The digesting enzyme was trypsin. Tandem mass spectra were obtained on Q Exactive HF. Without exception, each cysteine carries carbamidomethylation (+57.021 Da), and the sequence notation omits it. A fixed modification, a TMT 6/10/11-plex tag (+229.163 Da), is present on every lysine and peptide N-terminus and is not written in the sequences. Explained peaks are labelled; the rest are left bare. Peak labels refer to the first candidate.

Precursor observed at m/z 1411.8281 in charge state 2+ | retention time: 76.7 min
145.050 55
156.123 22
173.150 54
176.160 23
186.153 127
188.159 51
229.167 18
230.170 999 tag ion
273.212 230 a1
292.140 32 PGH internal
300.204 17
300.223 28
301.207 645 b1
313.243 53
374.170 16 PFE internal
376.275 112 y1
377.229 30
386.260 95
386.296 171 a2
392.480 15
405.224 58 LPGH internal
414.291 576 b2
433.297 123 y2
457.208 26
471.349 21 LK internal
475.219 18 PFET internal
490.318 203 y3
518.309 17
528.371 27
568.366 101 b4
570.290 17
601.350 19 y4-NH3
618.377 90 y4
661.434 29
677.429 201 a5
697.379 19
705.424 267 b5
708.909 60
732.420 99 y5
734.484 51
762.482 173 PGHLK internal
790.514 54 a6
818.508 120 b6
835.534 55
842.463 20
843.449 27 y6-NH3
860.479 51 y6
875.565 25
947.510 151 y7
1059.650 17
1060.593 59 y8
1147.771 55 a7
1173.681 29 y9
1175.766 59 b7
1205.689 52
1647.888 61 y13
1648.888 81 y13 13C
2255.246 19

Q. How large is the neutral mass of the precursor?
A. Taking the proton mass 1.00728 off the m/z and then multiplying by 2 gives 2821.642 Da.

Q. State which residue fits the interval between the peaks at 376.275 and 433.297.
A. The residue mass of glycine (G) is 57.021, which matches the gap of 57.022.

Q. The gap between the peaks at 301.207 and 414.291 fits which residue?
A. They sit 113.084 apart, and that matches leucine or isoleucine (L/I) (residue mass 113.084).

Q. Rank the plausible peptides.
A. ALPGHLKPFETLLSQNQGGK
ID confidence: very high, 99%

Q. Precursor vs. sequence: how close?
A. -0.2 ppm, based on a calculated m/z of 1411.8284.